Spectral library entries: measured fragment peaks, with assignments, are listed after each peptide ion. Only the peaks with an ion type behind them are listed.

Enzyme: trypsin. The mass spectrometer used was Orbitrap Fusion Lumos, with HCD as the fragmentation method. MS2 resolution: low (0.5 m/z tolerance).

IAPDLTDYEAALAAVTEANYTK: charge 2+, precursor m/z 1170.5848
397.26  13 (b_4)
411.26  17 (y_3)
510.36  12 (b_5)
525.32  30 (y_4)
526.35  12 (y_4 iso1)
596.39  32 (y_5)
597.36  13 (y_5 iso1)
725.41  22 (y_6)
726.46  14 (b_7)
826.46  64 (y_7)
827.42  30 (y_7 iso1)
925.54  35 (y_8)
926.50  22 (y_8 iso1)
996.58  68 (y_9)
997.51  36 (y_9 iso1)
1067.62  100 (y_10)
1068.61  53 (y_10 iso1)
1078.79  26 (y_20(2+))
1089.59  25 (b_10)
1090.59  15 (b_10 iso1)
1160.61  24 (b_11)
1180.69  73 (y_11)
1181.71  41 (y_11 iso1)
1251.73  64 (y_12)
1252.70  41 (y_12 iso1)
1322.80  72 (y_13)
1323.76  48 (y_13 iso1)
1451.81  45 (y_14)
1452.81  43 (y_14 iso1)
1614.86  33 (y_15)
1729.91  38 (y_16)
1730.92  34 (y_16 iso1)
1830.96  41 (y_17)
1831.96  35 (y_17 iso1)
Certainty: 0.99